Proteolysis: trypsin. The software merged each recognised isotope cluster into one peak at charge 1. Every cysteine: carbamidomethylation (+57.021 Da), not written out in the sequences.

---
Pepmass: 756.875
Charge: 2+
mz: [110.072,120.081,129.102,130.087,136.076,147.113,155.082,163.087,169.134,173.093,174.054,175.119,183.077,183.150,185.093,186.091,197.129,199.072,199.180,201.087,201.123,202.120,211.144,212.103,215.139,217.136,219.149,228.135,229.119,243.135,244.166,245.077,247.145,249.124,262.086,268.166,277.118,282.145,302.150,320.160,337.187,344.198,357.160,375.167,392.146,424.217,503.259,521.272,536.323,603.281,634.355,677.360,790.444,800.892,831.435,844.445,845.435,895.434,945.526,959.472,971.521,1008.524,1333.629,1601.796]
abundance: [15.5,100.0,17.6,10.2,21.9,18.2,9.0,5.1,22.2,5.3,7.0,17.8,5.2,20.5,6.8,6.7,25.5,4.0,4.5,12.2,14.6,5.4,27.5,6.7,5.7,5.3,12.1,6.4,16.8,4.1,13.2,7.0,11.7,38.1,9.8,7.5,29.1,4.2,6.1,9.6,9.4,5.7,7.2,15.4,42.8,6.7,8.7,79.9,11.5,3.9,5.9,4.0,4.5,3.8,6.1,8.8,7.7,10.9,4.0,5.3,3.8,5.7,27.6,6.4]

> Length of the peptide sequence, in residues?
The peptide has 12 residues.

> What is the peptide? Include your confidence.
- FEDLLNM(ox)IPSW(kyn)K - 90%

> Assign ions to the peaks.
* 147.113 = y1
* 337.187 = y2
* 424.217 = y3
* 521.272 = y4
* 634.355 = y5
* 895.434 = y7
* 1008.524 = y8
* 277.118 = b2
* 392.146 = b3
* 129.102 = y1-H2O
* 130.087 = y1-NH3
* 320.160 = y2-NH3
* 503.259 = y4-H2O
* 831.435 = y7-CH4SO
* 249.124 = a2
* 183.150 = IP-CO internal
* 185.093 = PS internal
* 201.123 = DL-CO internal
* 211.144 = IP internal
* 228.135 = LN internal
* 229.119 = DL internal
* 245.077 = ED internal
* 262.086 = NM(ox) internal
* 375.167 = LNM(ox) internal
* 120.081 = immonium F